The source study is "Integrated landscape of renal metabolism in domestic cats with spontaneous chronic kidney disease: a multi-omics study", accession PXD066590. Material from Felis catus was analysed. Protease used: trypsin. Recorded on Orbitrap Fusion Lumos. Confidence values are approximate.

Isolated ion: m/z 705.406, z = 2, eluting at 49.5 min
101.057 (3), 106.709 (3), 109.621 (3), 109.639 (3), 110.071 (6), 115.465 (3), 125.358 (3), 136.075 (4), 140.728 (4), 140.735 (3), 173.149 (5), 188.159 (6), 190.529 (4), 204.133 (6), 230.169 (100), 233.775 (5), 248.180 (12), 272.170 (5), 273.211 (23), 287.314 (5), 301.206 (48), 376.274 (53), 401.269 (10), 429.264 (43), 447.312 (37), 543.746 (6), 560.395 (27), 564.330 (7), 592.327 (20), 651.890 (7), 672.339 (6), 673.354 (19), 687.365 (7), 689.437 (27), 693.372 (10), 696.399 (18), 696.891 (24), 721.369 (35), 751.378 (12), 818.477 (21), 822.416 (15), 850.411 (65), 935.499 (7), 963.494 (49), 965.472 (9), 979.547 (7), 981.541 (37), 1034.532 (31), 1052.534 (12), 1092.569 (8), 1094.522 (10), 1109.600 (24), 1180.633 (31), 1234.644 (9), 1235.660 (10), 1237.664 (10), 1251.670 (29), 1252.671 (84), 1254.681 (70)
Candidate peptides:
#1 (tmt)-AQYEELAK(tmt) (prob. 99%)
PTMs: a TMT 6/10/11-plex tag on the N-terminus and a TMT 6/10/11-plex tag on K8
Molecular formula: C58[13C]8H106N12[15N]2O19
Monoisotopic mass: 1408.7968 Da
Matched intensity: 64%
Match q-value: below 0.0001
Peak assignments:
- 376.27: y1
- 447.31: y2
- 560.40: y3
- 689.44: y4
- 818.48: y5
- 981.54: y6
- 1109.60: y7
- 301.21: b1
- 429.26: b2
- 592.33: b3
- 721.37: b4
- 850.41: b5
- 963.49: b6
- 1034.53: b7
- 1092.57: y7-NH3
- 273.21: a1
- 401.27: a2
- 564.33: a3
- 693.37: a4
- 822.42: a5
- 935.50: a6
- 696.40: precursor-H2O++
- 696.89: precursor-NH3++
- 136.08: imm. Y
- 230.17: whole tag